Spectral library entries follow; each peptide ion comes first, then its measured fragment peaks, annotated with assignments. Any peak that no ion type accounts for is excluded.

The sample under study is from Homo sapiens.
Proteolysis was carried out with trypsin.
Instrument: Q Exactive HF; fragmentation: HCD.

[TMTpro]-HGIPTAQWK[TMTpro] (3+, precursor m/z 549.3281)
101.072, 8% "Q immonium"
110.072, 3% "H immonium"
155.082, 4% "int TA-H2O"
159.092, 16% "W immonium"
171.113, 16% "int GI"
173.092, 3% "int TA"
181.097, 27% "int PT-H2O"
199.108, 19% "int PT"
200.103, 7% "int AQ"
221.641, 9% "b(1) 2+"
250.151, 16% "b(2) 2+"
252.135, 16% "int PTA-H2O"
270.145, 9% "int PTA"
301.151, 3% "int TAQ"
305.215, 10% "tag ion"
306.694, 13% "b(3) 2+"
310.690, 7% "y(2)-NH3 2+"
355.220, 2% "b(4) 2+"
396.738, 10% "b(5)-H2O 2+"
398.203, 10% "int PTAQ"
405.743, 4% "b(5) 2+"
414.279, 7% "a(1)"
432.257, 2% "b(6)-H2O 2+"
442.274, 19% "b(1)"
451.321, 71% "y(1)"
471.301, 2% "a(2)"
499.295, 90% "b(2)"
517.802, 2% "y(6) 2+"
584.385, 44% "a(3)"
612.380, 100% "b(3)"
637.401, 56% "y(2)"
747.449, 3% "y(3)-H2O"
748.433, 15% "y(3)-NH3"
765.461, 11% "y(3)"
792.471, 2% "b(5)-H2O"
819.471, 2% "y(4)-NH3"
836.498, 11% "y(4)"
881.515, 3% "b(6)"
920.518, 2% "y(5)-NH3"
937.546, 3% "y(5)"
1009.576, 2% "b(7)"
1034.597, 3% "y(6)"
Conf.: high

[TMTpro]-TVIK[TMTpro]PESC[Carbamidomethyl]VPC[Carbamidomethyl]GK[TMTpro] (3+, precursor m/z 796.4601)
305.215, 15% "tag ion"
383.216, 9% "y(4) 2+"
406.262, 15% "b(1)"
451.321, 8% "y(1)"
477.337, 2% "a(2)"
505.331, 15% "b(2)"
508.342, 18% "y(2)"
525.863, 27% "b(4) 2+"
574.389, 3% "b(5) 2+"
618.416, 16% "b(3)"
638.910, 10% "b(6) 2+"
668.373, 9% "y(3)"
682.427, 7% "b(7) 2+"
753.437, 4% "b(8)-H2O 2+"
762.442, 28% "b(8) 2+"
765.426, 100% "y(4)"
790.459, 2% "precursor-H2O 3+"
811.977, 19% "b(9) 2+"
864.495, 6% "y(5)"
885.483, 5% "y(10) 2+"
991.557, 3% "y(12) 2+"
1024.526, 3% "y(6)"
1050.719, 14% "b(4)"
1111.558, 7% "y(7)"
1337.654, 22% "y(9)"
1523.880, 3% "b(8)"
1622.947, 4% "b(9)"
Conf.: high

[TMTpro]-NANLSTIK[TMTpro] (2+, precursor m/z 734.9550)
305.215, 44% "tag ion"
419.258, 49% "b(1)"
451.321, 100% "y(1)"
462.300, 13% "a(2)"
490.296, 19% "b(2)"
564.404, 25% "y(2)"
604.339, 48% "b(3)"
665.453, 25% "y(3)"
689.427, 13% "a(4)"
717.421, 34% "b(4)"
726.440, 22% "precursor-NH3 2+"
752.486, 39% "y(4)"
804.455, 24% "b(5)"
865.570, 14% "y(5)"
887.490, 16% "b(6)-H2O"
905.506, 21% "b(6)"
979.611, 11% "y(6)"
1000.578, 9% "b(7)-H2O"
1018.589, 19% "b(7)"
1050.647, 9% "y(7)"
Conf.: high

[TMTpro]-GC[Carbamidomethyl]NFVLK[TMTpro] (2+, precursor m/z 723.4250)
305.214, 39% "tag ion"
362.236, 23% "b(1)"
451.321, 100% "y(1)"
494.273, 9% "a(2)"
522.268, 15% "b(2)"
564.405, 68% "y(2)"
608.314, 7% "a(3)"
636.311, 44% "b(3)"
663.474, 22% "y(3)"
714.419, 5% "precursor-H2O 2+"
714.912, 6% "precursor-NH3 2+"
755.384, 36% "a(4)"
783.380, 81% "b(4)"
810.545, 13% "y(4)"
854.454, 22% "a(5)"
865.417, 4% "b(5)-NH3"
882.448, 88% "b(5)"
924.584, 9% "y(5)"
967.536, 7% "a(6)"
995.533, 57% "b(6)"
1084.612, 7% "y(6)"
Conf.: high